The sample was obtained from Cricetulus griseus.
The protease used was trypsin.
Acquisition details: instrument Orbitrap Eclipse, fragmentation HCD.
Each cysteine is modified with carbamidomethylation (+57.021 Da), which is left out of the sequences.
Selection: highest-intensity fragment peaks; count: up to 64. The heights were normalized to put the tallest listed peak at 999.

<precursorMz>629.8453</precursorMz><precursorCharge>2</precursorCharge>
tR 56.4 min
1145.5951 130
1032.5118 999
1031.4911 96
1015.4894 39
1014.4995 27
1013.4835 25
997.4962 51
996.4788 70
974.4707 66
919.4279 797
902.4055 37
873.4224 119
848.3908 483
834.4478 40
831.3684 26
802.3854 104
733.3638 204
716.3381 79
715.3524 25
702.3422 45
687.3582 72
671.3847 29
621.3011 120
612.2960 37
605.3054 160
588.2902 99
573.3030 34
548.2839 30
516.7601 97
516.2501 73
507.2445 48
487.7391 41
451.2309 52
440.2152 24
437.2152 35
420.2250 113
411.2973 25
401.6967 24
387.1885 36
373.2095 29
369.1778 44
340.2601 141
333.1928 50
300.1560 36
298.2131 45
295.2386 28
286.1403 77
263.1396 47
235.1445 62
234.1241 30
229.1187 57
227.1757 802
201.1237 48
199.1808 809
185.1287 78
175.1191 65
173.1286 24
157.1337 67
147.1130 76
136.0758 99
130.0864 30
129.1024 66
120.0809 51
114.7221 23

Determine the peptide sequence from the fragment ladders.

The precursor's neutral mass is 1257.676 Da, given m/z 629.8453 and charge 2+.

y ladder, starting at 19.018 for water plus a proton, read from the C-terminus:
y1 147.1130: +128.0952 = K
y2 333.1928: +186.0798 = W
y3 420.2250: +87.0322 = S
y4 548.2839: +128.0589 = Q
y5 605.3054: +57.0215 = G
y6 733.3638: +128.0584 = Q
y7 848.3908: +115.0270 = D
y8 919.4279: +71.0371 = A
y9 1032.5118: +113.0839 = L/I
y10 1145.5951: +113.0833 = L/I
Interval from the last y ion to the full peptide (MH+): 113.09 = L/I

b series | from N-terminus | start H+ (1.007):
b2 227.1757: +226.1684 = tentatively L/I + L/I
b3 340.2601: +113.0844 = L/I
b4 411.2973: +71.0372 = A

Record: peptide ILLADQGQSWK, matched; mass 1257.672 Da, calculated. These steps cannot tell L from I.

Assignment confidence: secure, 99%
What each peak is: 147.11 y(1) | 333.19 y(2) | 420.23 y(3) | 548.28 y(4) | 605.31 y(5) | 733.36 y(6) | 848.39 y(7) | 919.43 y(8) | 1032.51 y(9) | 516.76 y(9) 2+ | 1145.60 y(10) | 573.30 y(10) 2+ | 227.18 b(2) | 340.26 b(3) | 411.30 b(4) | 129.10 y(1)-H2O | 130.09 y(1)-NH3 | 715.35 y(6)-H2O | 716.34 y(6)-NH3 | 831.37 y(7)-NH3 | 902.41 y(8)-NH3 | 1014.50 y(9)-H2O | 1015.49 y(9)-NH3 | 199.18 a(2) | 157.13 internal LA-CO | 185.13 internal LA | 298.21 internal LLA | 300.16 internal LAD